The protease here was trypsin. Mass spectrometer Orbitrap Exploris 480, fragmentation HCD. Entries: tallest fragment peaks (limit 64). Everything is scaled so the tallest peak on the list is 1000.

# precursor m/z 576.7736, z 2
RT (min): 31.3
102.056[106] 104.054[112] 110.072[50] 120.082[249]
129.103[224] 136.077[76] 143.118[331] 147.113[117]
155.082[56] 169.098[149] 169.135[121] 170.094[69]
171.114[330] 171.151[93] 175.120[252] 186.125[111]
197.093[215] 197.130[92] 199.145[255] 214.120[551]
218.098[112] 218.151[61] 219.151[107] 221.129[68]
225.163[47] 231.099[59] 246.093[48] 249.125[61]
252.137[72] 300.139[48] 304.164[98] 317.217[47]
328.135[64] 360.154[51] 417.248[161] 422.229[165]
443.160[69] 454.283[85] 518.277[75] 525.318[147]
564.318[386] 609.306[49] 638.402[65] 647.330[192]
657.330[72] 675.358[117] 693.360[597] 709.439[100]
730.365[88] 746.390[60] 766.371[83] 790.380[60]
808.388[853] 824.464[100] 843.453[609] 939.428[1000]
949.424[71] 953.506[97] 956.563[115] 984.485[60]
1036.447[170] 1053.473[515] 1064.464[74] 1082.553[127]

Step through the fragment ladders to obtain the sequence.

Since the precursor at m/z 576.7736 has charge 2+, its neutral mass is 1151.533 Da.

Start at 19.018 (water plus a proton) and follow the y series from the C-terminus:
y1 175.120: +156.102 = R
y2 304.164: +129.044 = E
y3 417.248: +113.084 = L/I
y4 564.318: +147.070 = F
y5 693.360: +129.042 = E
y6 808.388: +115.028 = D
y7 939.428: +131.040 = M
y8 1053.473: +114.045 = N
From the last y ion to the intact peptide (MH+): 99.07 = V

Peptide matched to the spectrum: VNMDEFLER, computed mass 1151.528 Da. Note that the steps do not separate L from I.

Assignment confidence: secure, 99%
Assigned peaks:
102.056	immonium E
104.054	immonium M
120.082	immonium F
175.120	y1
186.125	a2
197.093	b2-NH3
214.120	b2
218.098	int. NM-CO
246.093	int. NM
304.164	y2
328.135	b3-NH3
417.248	y3
443.160	b4-NH3
564.318	y4
693.360	y5
790.380	y6-H2O
808.388	y6
939.428	y7
1036.447	y8-NH3
1053.473	y8
Looks chimeric with: VAVFTEEEDALAHVAK [z=3] - y1 147.113, b2 171.114, y2 218.151, y3 317.217, y4 454.283, y5 525.318, y6 638.402, y7 709.439, y8 824.464, y9 953.506, y10 1082.553